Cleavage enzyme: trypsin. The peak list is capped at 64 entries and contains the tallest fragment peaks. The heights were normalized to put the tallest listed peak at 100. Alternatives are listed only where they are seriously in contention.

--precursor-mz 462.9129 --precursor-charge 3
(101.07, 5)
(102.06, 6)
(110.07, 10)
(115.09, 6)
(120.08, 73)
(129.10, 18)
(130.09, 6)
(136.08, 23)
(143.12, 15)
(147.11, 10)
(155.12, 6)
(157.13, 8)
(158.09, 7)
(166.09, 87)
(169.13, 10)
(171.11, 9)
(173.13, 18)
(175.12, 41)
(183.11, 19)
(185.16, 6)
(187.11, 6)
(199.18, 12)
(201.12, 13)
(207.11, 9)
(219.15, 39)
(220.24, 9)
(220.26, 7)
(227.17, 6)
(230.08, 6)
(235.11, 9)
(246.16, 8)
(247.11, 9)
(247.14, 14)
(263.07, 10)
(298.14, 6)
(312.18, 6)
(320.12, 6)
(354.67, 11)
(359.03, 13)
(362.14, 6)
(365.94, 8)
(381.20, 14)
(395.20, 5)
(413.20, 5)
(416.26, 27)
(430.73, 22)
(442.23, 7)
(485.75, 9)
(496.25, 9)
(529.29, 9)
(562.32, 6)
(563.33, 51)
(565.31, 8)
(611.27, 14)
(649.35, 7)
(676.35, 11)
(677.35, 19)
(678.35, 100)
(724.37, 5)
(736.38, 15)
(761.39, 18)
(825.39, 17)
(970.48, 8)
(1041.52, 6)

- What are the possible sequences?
  VFVASFSSHIHR (firm, 99%)

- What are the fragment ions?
  110.07 [immonium H], 120.08 [immonium F], 158.09 [y1-NH3], 175.12 [y1], 219.15 [a2], 247.14 [b2], 312.18 [y2], 442.23 [y7 2+], 485.75 [y8 2+], 562.32 [y4], 649.35 [y5], 736.38 [y6], 970.48 [y8], 1041.52 [y9]

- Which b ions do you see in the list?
  b2.

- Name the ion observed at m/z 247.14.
  m/z 247.14 corresponds to b2, i.e. the first 2 residues (VF), charge 1+.

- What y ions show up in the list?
  y1, y2, y4, y5, y6, y7, y8 and y9.

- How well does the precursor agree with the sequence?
  Since the calculated m/z is 462.9141, the error works out to -2.6 ppm.